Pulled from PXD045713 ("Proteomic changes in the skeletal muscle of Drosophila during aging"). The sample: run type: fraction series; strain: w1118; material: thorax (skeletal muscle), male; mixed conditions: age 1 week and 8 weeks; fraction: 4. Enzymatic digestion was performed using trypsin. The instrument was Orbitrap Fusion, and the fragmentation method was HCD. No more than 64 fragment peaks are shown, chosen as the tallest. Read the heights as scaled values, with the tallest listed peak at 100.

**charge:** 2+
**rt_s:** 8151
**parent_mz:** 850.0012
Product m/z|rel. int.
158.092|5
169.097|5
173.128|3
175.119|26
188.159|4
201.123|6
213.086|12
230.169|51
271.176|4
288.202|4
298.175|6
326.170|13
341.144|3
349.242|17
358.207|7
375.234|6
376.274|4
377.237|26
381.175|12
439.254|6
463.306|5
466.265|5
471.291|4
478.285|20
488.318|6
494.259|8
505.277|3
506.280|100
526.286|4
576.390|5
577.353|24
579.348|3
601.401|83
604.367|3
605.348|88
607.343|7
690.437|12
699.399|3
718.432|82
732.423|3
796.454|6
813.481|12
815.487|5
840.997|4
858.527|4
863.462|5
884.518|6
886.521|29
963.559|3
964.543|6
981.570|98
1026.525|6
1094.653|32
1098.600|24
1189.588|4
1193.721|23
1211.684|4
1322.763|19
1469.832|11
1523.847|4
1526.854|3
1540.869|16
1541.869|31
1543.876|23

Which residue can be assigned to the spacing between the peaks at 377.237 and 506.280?
The step is 129.043; glutamate (E) has residue mass 129.043 and matches it.

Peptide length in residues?
It has 13 residues.

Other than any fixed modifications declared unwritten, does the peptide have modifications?
Yes. To report: a TMT 6/10/11-plex tag on the N-terminus.

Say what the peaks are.
175.119 -> y1, 288.202 -> y2, 375.234 -> y3, 488.318 -> y4, 601.401 -> y5, 813.481 -> y7, 884.518 -> y8, 981.570 -> y9, 1094.653 -> y10, 1193.721 -> y11, 1322.763 -> y12, 377.237 -> b1, 506.280 -> b2, 605.348 -> b3, 718.432 -> b4, 815.487 -> b5, 886.521 -> b6, 1098.600 -> b8, 1211.684 -> b9, 158.092 -> y1-NH3, 271.176 -> y2-NH3, 358.207 -> y3-NH3, 471.291 -> y4-NH3, 699.399 -> y6-NH3, 796.454 -> y7-NH3, 963.559 -> y9-H2O, 964.543 -> y9-NH3, 349.242 -> a1, 478.285 -> a2, 577.353 -> a3, 690.437 -> a4, 858.527 -> a6, 840.997 -> parent-H2O++, 169.097 -> int(PA), 173.128 -> int(LS-CO), 201.123 -> int(LS), 213.086 -> int(PD), 326.170 -> int(PDI), 381.175 -> int(PAPD), 439.254 -> int(EVLP), 494.259 -> int(PAPDI), 526.286 -> int(PDILS), 607.343 -> int(PAPDIL), 230.169 -> intact tag

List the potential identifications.
[TMT6plex]-FEVLPAPDILSLR (confidence 99%)

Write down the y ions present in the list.
y1, y2, y3, y4, y5, y7, y8, y9, y10, y11 and y12.

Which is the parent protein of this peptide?
Chloride channel protein 2 (ClC-a, Q9VGH7), residues 760 to 772; number of other genes with the same peptide: 1.

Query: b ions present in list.
b1, b2, b3, b4, b5, b6, b8 and b9.